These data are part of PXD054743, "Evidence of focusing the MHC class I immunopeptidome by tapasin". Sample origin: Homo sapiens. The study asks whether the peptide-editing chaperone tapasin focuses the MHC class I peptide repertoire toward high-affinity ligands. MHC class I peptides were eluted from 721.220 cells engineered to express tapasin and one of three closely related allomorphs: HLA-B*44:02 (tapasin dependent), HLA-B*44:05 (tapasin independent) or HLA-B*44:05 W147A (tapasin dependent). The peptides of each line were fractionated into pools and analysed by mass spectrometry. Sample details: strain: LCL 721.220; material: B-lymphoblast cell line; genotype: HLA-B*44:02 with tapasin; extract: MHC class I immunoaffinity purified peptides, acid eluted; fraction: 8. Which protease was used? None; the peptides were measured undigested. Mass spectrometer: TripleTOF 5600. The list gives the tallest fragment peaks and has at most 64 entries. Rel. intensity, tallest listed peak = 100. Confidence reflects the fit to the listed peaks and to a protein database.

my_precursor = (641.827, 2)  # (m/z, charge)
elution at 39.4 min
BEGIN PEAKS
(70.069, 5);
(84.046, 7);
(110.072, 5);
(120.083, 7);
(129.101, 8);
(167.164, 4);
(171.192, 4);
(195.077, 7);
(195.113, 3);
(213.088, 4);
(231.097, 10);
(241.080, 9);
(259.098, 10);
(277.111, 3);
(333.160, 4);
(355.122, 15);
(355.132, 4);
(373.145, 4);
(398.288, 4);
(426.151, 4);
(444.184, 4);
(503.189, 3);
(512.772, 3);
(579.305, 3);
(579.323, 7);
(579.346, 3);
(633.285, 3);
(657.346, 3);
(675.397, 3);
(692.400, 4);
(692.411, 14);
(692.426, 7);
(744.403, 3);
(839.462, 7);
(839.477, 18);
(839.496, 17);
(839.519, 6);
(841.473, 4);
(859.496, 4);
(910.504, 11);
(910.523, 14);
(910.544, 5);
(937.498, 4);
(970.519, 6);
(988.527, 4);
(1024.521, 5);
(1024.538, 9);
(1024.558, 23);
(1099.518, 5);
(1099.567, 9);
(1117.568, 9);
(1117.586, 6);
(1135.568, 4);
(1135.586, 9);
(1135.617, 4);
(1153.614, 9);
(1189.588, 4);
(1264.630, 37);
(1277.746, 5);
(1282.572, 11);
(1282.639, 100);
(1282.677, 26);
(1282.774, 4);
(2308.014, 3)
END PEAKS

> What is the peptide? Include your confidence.
- EENAFLRKEF (0.99)

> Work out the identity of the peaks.
y4 = 579.323 | y5 = 692.411 | y6 = 839.477 | y7 = 910.523 | y8 = 1024.558 | y9 = 1153.614 | b8 = 988.527 | b9 = 1117.568 | y9-H2O = 1135.586 | b2-H2O = 241.080 | b3-H2O = 355.122 | b8-H2O = 970.519 | b9-H2O = 1099.567 | a2 = 231.097 | p = 1282.639 | int LRK = 398.288 | imm E-H2O = 84.046 | imm F = 120.083

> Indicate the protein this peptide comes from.
Centlein (CNTLN, Q9NXG0), residues 199 to 208.

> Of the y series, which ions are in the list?
y4, y5, y6, y7, y8 and y9.

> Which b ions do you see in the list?
b8 and b9.